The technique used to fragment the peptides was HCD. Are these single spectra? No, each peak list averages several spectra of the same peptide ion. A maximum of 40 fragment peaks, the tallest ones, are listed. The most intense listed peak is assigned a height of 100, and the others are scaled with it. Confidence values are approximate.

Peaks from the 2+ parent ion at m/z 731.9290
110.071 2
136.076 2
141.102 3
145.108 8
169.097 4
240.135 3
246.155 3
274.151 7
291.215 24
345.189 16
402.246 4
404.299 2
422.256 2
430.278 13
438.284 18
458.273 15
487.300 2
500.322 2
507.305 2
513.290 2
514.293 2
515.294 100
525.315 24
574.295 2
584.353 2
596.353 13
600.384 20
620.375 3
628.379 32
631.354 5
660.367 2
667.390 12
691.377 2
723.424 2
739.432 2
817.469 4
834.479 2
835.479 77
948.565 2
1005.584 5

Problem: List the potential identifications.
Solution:
1. [+144.1021]-EALGIPAAASFK[+144.1021]: near certain, 99%

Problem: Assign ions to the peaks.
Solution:
mz,ion
141.102,internal PA-CO
145.108,whole tag
169.097,internal PA
240.135,internal PAA
246.155,a1
274.151,b1
291.215,y1
345.189,b2
430.278,a3
438.284,y2
458.273,b3
487.300,a4
507.305,y3-H2O
515.294,b4
525.315,y3
596.353,y4
600.384,a5
628.379,b5
667.390,y5
817.469,y7-H2O
835.479,y7
948.565,y8
1005.584,y9

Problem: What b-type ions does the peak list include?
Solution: b1, b2, b3, b4 and b5.

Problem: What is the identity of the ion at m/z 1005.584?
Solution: That peak, m/z 1005.584, is y9: the last 9 residues (GIPAAASFK), charge 1+.